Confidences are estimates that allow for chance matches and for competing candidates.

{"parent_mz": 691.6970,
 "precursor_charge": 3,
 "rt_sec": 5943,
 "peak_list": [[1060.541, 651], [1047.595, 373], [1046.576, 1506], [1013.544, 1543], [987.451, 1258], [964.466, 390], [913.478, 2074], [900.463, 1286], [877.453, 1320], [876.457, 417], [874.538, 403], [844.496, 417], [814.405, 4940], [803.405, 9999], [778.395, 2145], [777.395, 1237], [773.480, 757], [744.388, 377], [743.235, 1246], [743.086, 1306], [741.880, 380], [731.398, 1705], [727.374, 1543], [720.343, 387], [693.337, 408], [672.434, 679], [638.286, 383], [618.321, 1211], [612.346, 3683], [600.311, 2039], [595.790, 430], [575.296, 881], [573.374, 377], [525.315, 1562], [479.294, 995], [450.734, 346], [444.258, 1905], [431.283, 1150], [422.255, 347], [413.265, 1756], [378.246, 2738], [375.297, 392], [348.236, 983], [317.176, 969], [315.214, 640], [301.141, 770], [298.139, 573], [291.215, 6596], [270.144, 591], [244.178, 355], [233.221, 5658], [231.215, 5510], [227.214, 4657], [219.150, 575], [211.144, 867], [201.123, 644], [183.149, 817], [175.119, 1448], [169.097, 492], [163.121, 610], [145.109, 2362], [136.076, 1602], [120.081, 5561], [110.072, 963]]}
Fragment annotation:
ion	m/z
b6	803.405
y1	291.215
imm F	120.081
y6	814.405
y4	612.346
y2	378.246
whole tag	145.109
y7	913.478
b3	444.258
y3	525.315
y5	727.374
b8	1013.544
b7	900.463
b4	575.296
int. LP	211.144
int. LP-CO	183.149
y8	1060.541
b2	315.214
Proposed peptide: (+144.10)-AVEMDLPLFVSN(+0.98)SFSK(+144.10), 99%
Monoisotopic mass: 2072.0744 Da
Precursor mass error: -2.5 ppm
Explained intensity: 49%
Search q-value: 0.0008

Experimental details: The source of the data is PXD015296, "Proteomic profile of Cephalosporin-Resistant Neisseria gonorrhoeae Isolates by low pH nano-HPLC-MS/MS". Taxon: Neisseria gonorrhoeae. The sample was digested using trypsin. Data were collected on Q Exactive.